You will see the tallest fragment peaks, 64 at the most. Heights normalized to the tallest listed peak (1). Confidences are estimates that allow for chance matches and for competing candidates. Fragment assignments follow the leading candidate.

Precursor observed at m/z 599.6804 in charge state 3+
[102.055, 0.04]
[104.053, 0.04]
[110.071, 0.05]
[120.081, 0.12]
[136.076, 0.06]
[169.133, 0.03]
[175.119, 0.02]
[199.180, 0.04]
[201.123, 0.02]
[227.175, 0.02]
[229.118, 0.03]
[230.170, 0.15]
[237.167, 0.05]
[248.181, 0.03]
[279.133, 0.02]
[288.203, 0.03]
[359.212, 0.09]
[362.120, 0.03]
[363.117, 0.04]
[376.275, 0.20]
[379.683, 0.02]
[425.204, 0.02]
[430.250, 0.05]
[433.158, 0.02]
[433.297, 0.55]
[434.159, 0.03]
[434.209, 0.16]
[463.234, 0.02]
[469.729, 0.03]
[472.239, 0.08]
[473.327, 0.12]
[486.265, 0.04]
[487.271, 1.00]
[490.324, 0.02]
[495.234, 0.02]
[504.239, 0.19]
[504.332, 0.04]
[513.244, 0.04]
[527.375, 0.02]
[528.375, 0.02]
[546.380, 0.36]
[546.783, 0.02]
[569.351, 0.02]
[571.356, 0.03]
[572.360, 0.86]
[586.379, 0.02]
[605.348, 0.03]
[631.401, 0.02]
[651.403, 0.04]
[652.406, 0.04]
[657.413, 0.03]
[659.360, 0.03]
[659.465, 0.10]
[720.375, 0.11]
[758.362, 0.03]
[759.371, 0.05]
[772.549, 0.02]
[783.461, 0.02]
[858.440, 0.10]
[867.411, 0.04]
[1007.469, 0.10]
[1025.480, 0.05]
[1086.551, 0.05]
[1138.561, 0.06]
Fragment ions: 376.275: y1+ +K(+229.16), 433.297: y2+ +G, 546.380: y3+ +L, 659.465: y4+ +I, 772.549: y5+ +L, 490.324: b2+ +(+229.16)-LF, 605.348: b3+ +D, 720.375: b4+ +D, 867.411: b5+ +M(+15.99), 1025.480: b7+ +AS, 1138.561: b8+ +L, 1007.469: b7-H2O+, 104.053: imm. M, 120.081: imm. F, 230.170: intact tag
Candidates, best first:
  (+229.16)-LFDDM(+15.99)ASLILGK(+229.16): 99%
Precursor mass error: +1.9 ppm
Share of listed intensity explained: 33%
Backbone bonds with an ion: 9 of 11
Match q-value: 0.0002
Measured neutral mass: 1796.019 Da
Stretches of unproven order: L1-F2, A6-S7

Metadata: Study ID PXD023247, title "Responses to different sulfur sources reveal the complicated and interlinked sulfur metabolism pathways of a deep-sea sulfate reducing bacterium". In terms of species, the sample is from Oceanidesulfovibrio marinus. Experimental condition: run type: fraction series; strain: CS1; material: cells. Cleaved with trypsin. Fragmentation: HCD; instrument: Q Exactive Plus.